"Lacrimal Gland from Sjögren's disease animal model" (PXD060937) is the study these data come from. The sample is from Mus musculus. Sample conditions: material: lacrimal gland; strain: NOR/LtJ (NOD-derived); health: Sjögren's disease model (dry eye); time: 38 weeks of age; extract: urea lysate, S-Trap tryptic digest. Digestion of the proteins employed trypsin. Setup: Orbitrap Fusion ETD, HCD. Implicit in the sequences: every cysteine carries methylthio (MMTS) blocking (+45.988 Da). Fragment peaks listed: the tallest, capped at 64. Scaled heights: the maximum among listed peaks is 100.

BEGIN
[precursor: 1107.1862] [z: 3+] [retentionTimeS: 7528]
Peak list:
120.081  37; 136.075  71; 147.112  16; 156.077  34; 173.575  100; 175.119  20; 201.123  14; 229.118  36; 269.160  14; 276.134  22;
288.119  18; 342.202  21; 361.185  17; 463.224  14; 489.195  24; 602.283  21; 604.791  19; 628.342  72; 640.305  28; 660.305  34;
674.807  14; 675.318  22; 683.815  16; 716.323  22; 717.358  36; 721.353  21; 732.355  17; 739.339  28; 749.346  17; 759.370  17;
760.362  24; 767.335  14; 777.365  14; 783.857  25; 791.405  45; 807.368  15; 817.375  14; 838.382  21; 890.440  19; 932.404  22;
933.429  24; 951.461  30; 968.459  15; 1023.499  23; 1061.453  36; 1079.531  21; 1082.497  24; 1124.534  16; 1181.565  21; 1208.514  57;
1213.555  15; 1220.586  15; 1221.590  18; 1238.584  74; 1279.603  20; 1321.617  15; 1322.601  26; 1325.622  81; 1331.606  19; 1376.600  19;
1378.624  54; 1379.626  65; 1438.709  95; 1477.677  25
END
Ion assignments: 120.081 -> Imm-F | 136.075 -> Imm-Y | 156.077 -> y_1 | 269.160 -> y_2 | 276.134 -> b_2 | 288.119 -> internal EAS | 489.195 -> y_4 | 602.283 -> y_5 | 716.323 -> y_6 | 739.339 -> y_13^2 | 767.335 -> b_7 | 817.375 -> y_7 | 838.382 -> b_8 | 932.404 -> y_8 | 951.461 -> b_9 | 968.459 -> y_17-18^2 | 1061.453 -> y_9 | 1079.531 -> b_10 | 1208.514 -> y_10 | 1279.603 -> b_12 | 1321.617 -> y_11 | 1378.624 -> y_12 | 1379.626 -> y_12 13C | 1477.677 -> y_13
ID: FQSSAVM(+15.99)ALQEASEAYLVGLFEDTNLCAIH (prob. 99%)
Modified residues: oxidation on M7; Monoisotopic mass: 3318.5247 Da; Intensity explained: 38%; Bond coverage: 18 of 29; Measured neutral mass: 3318.537 Da; Termini: one end was not made by the enzyme